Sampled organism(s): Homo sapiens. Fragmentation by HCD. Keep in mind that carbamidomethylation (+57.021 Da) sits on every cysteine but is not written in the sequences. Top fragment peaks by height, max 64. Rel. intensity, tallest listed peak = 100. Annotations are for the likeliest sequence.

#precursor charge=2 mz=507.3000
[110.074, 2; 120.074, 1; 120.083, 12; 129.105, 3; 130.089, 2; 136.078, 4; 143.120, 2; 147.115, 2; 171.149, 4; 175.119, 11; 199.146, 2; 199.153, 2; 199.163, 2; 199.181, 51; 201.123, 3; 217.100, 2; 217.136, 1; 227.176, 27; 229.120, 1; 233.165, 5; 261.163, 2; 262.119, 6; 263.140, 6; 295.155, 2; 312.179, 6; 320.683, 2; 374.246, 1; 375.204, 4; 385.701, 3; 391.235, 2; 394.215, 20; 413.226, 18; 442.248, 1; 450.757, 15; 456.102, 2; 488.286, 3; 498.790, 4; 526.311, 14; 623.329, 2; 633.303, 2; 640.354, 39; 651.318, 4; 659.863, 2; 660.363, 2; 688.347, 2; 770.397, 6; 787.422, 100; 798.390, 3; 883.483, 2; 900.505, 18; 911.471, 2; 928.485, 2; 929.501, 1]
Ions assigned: 175.119 = y1 | 312.179 = y2 | 413.226 = y3 | 526.311 = y4 | 640.354 = y5 | 320.683 = y5 2+ | 787.422 = y6 | 394.215 = y6 2+ | 900.505 = y7 | 450.757 = y7 2+ | 227.176 = b2 | 374.246 = b3 | 488.286 = b4 | 295.155 = y2-NH3 | 623.329 = y5-NH3 | 770.397 = y6-NH3 | 385.701 = y6-NH3 2+ | 883.483 = y7-NH3 | 442.248 = y7-NH3 2+ | 199.181 = a2 | 498.790 = precursor-NH3 2+ | 233.165 = int. LF-CO | 261.163 = int. LF | 262.119 = int. FN | 375.204 = int. LFN | 110.074 = imm(H) | 120.083 = imm(F)
Candidates, best first:
  ILFNLTHR | very strong
Modified residues: none
Monoisotopic mass: 1012.5818 Da
Error: +3.6 ppm
Explained intensity: 87%
Bond coverage: 7 of 7
Source protein: Oncostatin-M-specific receptor subunit beta (OSMR, Q99650)
Position in protein: 323-330
Order not shown by the fragments: none